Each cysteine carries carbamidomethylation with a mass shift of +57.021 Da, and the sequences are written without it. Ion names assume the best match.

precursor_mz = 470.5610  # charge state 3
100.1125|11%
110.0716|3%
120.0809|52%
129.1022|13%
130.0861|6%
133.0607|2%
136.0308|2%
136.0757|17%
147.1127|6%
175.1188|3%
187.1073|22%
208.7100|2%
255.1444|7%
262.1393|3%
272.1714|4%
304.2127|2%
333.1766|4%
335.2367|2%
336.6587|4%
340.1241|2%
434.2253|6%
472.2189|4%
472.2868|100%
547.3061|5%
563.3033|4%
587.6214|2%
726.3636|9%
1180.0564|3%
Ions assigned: {"y(1)-H2O": 129.1022, "y(1)": 147.1127, "y(1)-NH3": 130.0861, "y(3)": 333.1766, "y(2)": 262.1393}
Top hit: KAAM(+15.99)SDRVDSADK
Posterior probability: 90%
Competing matches: n/a
Chemical formula: C55H96N18O23S | Precursor error: -0.3 ppm | Matched intensity: 11% | Cleavages seen: 3 of 12 | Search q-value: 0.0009 | Observed mass: 1408.661 Da | Residues the ladder does not order: K1-S10

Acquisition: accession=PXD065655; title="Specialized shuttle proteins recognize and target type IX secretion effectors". Species of origin: Flavobacterium johnsoniae. Sample details: strain: CJ1827 (streptomycin-resistant derivative of ATCC 17061); material: cell lysate; medium: Casitone Yeast Extract (CYE); extract: anti-GFP co-immunoprecipitation after DSSO cross-linking. Protease: trypsin. The spectra were recorded on Q Exactive Plus. Fragment peaks have been charge-reduced to 1+ wherever their charge could be determined.